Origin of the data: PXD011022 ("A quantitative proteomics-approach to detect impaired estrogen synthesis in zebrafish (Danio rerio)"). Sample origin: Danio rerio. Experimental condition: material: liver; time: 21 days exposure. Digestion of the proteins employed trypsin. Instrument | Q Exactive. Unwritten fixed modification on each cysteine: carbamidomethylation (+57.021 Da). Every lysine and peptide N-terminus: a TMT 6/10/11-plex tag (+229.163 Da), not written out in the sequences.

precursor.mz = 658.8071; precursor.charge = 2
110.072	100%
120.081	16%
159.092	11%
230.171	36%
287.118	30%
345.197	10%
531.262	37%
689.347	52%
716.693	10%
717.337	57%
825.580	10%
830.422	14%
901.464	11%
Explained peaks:
- immonium H, 110.07
- b4, 717.34
- a4, 689.35
- b3, 531.26
- cleaved tag, 230.17
- y2, 287.12
- b5, 830.42
- immonium W, 159.09
- b6, 901.46
- b1, 345.20
Peptide matches:
1. DEGWLAEHM	very high
Modifications: only the fixed ones
Chemical formula: C55[13C]4H86N13[15N]O18S
Calculated monoisotopic mass: 1315.6070 Da
Precursor mass error: -5.6 ppm
Explained intensity: 91%
Cleavages seen: 6 of 8
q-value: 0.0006
Protein: phosphoenolpyruvate carboxykinase (GTP) (pck2, Q6P3H6)
Protein positions: 267-275
Measured neutral mass: 1315.600 Da
Order taken from the database: E2-G3, H8-M9